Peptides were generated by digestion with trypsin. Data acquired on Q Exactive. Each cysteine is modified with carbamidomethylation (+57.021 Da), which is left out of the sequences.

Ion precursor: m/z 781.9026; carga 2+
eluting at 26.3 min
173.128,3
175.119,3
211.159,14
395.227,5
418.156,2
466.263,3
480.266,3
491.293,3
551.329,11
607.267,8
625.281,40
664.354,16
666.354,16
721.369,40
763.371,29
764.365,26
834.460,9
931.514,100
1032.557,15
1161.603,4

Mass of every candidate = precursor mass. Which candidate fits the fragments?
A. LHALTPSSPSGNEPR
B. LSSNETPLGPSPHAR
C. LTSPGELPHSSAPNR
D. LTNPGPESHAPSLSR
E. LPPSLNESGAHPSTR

Chosen: B (LSSNETPLGPSPHAR). The counts of b and y ions that match are 1 for A, 9 for B, 1 for C, 1 for D and 2 for E.

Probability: 99%
Peak identities: 173.128 is a2 | 175.119 is y1 | 418.156 is int. SSNE | 466.263 is y9^2+ | 480.266 is y4 | 664.354 is y6 | 721.369 is y7 | 834.460 is y8 | 931.514 is y9 | 1032.557 is y10 | 1161.603 is y11